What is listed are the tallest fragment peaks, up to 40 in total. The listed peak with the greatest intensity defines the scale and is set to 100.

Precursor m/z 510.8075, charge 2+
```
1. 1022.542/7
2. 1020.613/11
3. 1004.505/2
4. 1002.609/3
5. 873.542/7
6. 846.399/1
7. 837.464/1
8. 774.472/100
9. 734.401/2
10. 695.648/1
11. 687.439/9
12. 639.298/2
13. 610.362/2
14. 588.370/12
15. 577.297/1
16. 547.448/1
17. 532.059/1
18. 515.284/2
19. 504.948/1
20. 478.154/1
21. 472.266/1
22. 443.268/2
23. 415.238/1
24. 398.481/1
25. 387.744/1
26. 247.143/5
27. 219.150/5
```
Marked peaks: [(219.150, "a2"), (247.143, "b2"), (387.744, "y6++"), (415.238, "b4-H2O"), (515.284, "internal-SVNK(+86.04)"), (588.370, "y4"), (687.439, "y5"), (774.472, "y6"), (873.542, "y7"), (1020.613, "precursor")]
Peptide call: FVSVNK(+86.04)LK (likely, 75%); alternatively FVSVNKLK(+86.04) (long shot, 15%)
Source protein: Protein YIF1A (Yif1a, Q91XB7)
Location: 85-92

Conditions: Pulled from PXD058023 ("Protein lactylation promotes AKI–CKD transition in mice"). Sample: Mus musculus. Experimental condition: material: kidney. Protein digestion was performed with trypsin. Data acquired on timsTOF Pro. Fragment m/z values are singly charged equivalents where a charge could be assigned, and as recorded otherwise.